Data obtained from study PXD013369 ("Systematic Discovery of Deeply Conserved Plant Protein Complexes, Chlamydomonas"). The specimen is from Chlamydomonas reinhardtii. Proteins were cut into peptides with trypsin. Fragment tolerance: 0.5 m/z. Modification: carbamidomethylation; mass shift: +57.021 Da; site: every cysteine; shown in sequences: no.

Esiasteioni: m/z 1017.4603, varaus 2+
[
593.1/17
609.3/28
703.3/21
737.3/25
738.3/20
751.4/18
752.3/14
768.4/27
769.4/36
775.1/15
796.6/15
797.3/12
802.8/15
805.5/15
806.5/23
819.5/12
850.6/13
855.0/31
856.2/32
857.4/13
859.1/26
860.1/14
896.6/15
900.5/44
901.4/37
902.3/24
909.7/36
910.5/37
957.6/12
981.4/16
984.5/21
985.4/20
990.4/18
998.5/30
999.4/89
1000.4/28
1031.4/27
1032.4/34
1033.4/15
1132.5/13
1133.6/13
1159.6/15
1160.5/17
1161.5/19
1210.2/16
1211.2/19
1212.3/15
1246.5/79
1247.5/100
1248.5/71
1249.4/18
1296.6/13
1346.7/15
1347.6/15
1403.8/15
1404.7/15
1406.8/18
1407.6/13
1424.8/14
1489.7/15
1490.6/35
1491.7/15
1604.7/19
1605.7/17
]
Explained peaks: y5 = 609.3; y6 +Q = 737.3; y7 +Y = 900.5; y8 +M = 1031.4; y9 +Q[Deamidated] = 1160.5; y10 +S = 1247.5; y11 +V = 1346.7; y13 +GS = 1490.6; y14 +N = 1604.7; y14^2 = 802.8; y16^2 +TL = 909.7; b12 = 1296.6; b13 +Q = 1424.8; b8-H2O = 768.4; b8-NH3 = 769.4; b10-H2O = 984.5; y10 M+1 = 1248.5; y11 M+1 = 1347.6; y13 M+1 = 1491.7; y14 M+1 = 1605.7
Candidates, best first:
- DVTLNGSVSQ[Deamidated]MYQEM[Oxidation]ASR at M+1 | low, 45%
- DVTLN[Deamidated]GSVSQMYQEM[Oxidation]ASR at M+1 | low, 40%
- something unlisted | very low, 15%
Protein match: 60S ribosomal protein L18a (CHLRE_01g047750v5, A8HN50)
Taxon: Chlamydomonas reinhardtii
Measured neutral mass: 2032.906 Da (M+1 peak)